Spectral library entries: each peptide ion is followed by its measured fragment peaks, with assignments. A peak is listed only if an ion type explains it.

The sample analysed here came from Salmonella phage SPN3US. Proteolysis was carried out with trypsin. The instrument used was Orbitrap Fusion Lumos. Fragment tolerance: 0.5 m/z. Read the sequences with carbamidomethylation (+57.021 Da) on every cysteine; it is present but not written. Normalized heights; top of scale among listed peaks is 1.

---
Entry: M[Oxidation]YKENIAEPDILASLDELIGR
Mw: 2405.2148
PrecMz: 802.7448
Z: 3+
Mz: [120.2,136.2,157.1,173.2,175.2,232.2,283.2,345.3,411.3,439.3,458.3,498.4,587.4,588.3,604.3,685.4,702.4,703.5,795.5,815.5,866.4,867.5,902.5,903.5,973.5,974.5,995.5,996.5,1086.7,1087.6]
rel: [0.262,0.269,0.138,0.210,0.240,0.365,0.143,0.280,0.163,0.229,0.199,0.271,0.488,0.142,0.146,0.183,0.568,0.275,0.258,0.338,0.209,0.138,1.000,0.480,0.970,0.546,0.646,0.294,0.422,0.198]
ann: ["a1","imm Y","y1-H2O","y3^2+","y1","y2","a2","y3","a3","b3","y4","b8^2+","y5","y5 M+1","b10^2+","y6-NH3","y6","y6 M+1","b6","y7","b7","b7 M+1","y8","y8 M+1","y9","y9 M+1","b8","b8 M+1","y10","y10 M+1"]
Posterior probability: 0.99

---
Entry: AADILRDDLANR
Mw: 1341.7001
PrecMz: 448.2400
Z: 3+
Mz: [115.1,143.1,158.1,175.2,258.1,360.2,430.3,473.3,487.0,543.4,588.3,600.9,636.3,703.4]
rel: [0.555,0.290,0.135,0.542,0.144,0.133,0.219,0.251,0.644,0.540,0.126,1.000,0.394,0.121]
ann: ["a2","b2","y1-NH3","y1","b3","y3","y7^2+","y4","y8^2+","y9^2+","y5","y10^2+","y11^2+","y6"]
Posterior probability: 0.99

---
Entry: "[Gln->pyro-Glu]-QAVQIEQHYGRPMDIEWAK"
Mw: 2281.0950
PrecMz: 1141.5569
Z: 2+
Mz: [147.1,159.1,218.3,282.2,404.4,410.3,495.4,515.3,523.3,533.3,646.4,652.4,816.2,875.5,917.6,940.0,989.6,1001.4,1080.6,1119.6,1132.9]
rel: [0.270,0.292,0.419,0.392,0.720,1.000,0.234,0.203,0.462,0.347,0.438,0.219,0.241,0.194,0.294,0.610,0.215,0.235,0.258,0.343,0.402]
ann: ["y1","imm W","y2","b3","y3","b4","a5","y4-H2O","b5","y4","y5","b6","y13^2+","y7-NH3 or b15^2+","b8","b16^2+","y8","y16^2+","b9","b10-H2O","p-H2O^2+"]
Posterior probability: 0.99

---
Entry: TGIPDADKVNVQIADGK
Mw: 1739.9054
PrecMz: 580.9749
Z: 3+
Mz: [129.2,147.2,159.1,204.3,351.3,390.3,490.8,503.3,536.4,575.0,629.4,631.5,686.8,735.5,844.5]
rel: [0.633,0.314,0.280,0.350,0.737,0.208,0.881,0.218,0.229,0.337,0.295,0.257,0.275,1.000,0.201]
ann: ["y1-H2O","y1","b2","y2","b4-H2O","y4","y14^3+","y5","y10^2+","p-H2O^3+","y12^2+","y6","y13^2+","y14^2+","y8"]
Posterior probability: 0.99